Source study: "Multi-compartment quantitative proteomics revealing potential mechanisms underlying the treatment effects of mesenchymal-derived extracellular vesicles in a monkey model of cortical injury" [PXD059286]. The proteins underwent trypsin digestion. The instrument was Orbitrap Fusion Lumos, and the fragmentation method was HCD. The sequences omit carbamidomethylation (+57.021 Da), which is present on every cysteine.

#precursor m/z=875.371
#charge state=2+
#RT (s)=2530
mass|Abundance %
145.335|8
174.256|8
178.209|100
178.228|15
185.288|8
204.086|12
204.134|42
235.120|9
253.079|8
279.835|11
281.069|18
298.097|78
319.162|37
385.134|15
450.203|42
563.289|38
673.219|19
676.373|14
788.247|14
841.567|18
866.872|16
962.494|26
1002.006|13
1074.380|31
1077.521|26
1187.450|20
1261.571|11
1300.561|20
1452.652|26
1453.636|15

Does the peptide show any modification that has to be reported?
Yes, specifically deamidation on N6.

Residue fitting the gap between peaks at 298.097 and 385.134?
The separation is 87.037, consistent with serine (S) at residue mass 87.032.

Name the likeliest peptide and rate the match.
CHSCQN(+0.98)GGTAILMDGK
Reliability: 0.99

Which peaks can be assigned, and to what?
b2	298.097
y4	450.203
y2	204.134
y5	563.289
y3	319.162
b10	1074.380
y14	1452.652
y11	1077.521
y10	962.494
b11	1187.450
b12	1300.561
b5	673.219
precursor-NH3++	866.872
b3	385.134
b6	788.247
y6	676.373

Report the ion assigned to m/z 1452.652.
m/z 1452.652 corresponds to y14, i.e. the last 14 residues (SCQNGGTAILMDGK), charge 1+.

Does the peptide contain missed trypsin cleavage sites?
It has none.

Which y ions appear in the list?
y2, y3, y4, y5, y6, y10, y11 and y14.